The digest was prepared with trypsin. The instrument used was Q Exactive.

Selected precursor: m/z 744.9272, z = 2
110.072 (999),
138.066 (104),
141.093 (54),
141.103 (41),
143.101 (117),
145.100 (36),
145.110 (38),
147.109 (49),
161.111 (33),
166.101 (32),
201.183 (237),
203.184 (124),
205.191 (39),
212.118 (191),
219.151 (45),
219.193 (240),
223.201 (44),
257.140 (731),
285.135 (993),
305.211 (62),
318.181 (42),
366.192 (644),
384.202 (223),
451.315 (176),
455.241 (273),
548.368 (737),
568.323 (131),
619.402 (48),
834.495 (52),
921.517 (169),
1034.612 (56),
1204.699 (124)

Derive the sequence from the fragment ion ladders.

The precursor, m/z 744.9272 with charge state 2+, has neutral mass 1487.840 Da.

The y series goes from the C-terminus, and its starting value is water plus a proton (19.018):
y1 451.315: +432.297 = K(+304.21)
y2 548.368: +97.053 = P
y3 619.402: +71.034 = A
y5 834.495: +215.093 = a mass that would fit N + T, or Q + S
y6 921.517: +87.022 = S
y7 1034.612: +113.095 = L/I
y9 1204.699: +170.087 = a mass that would fit A + V, or G + L/I
Going from the last y ion to the whole peptide (MH+): 284.15 = a mass that would fit Q + R

Here is the b series, read from the N-terminus and starting from a proton (1.007):
b2 285.135: +284.128 = a mass that would fit F + H
b3 384.202: +99.067 = V
b4 455.241: +71.039 = A
b5 568.323: +113.082 = L/I

These singly charged ions give only part of the sequence: [284.128]VALS[215.093]APK(+304.21). Read L as L or I.

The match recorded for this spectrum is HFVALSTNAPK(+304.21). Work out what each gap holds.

Gap 284.128 -> HF (284.127)
Gap 215.093 -> TN (215.091)
Total: 1487.840 Da calculated, 1487.840 Da from the precursor.

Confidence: 0.99
Annotation: 110.072 is H immonium; 257.140 is a2; 285.135 is b2; 305.211 is cleaved tag; 318.181 is internal FVA; 366.192 is b3-H2O; 384.202 is b3; 451.315 is y1; 455.241 is b4; 548.368 is y2; 568.323 is b5; 619.402 is y3; 834.495 is y5; 921.517 is y6; 1034.612 is y7; 1204.699 is y9